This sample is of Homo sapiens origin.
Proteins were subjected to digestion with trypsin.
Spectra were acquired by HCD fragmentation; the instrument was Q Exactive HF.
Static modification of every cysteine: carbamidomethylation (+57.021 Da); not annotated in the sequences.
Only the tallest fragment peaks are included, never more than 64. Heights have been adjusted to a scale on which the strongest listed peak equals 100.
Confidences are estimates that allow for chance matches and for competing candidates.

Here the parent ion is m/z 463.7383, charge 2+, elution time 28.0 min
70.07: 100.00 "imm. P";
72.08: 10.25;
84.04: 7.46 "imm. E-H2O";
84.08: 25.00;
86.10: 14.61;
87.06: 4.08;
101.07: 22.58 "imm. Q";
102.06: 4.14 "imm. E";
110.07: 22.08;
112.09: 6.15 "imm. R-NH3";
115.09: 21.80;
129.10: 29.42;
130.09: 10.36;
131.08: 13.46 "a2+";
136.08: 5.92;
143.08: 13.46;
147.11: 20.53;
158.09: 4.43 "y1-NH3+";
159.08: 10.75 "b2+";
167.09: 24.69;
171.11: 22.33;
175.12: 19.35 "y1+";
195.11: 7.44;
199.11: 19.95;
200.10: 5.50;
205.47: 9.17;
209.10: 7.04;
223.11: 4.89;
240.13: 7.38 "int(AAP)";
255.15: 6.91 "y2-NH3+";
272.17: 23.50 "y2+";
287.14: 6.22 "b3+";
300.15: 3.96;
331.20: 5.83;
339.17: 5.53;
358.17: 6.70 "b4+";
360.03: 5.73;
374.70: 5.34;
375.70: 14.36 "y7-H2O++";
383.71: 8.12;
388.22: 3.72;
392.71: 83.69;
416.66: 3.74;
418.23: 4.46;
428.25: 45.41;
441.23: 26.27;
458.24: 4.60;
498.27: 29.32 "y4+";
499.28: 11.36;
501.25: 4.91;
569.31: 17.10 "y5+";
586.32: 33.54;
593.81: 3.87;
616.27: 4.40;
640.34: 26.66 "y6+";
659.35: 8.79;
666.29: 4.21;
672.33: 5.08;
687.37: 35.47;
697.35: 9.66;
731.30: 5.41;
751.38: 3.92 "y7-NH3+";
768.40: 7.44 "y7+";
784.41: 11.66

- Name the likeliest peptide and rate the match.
  * SAQAAPEPR 0.99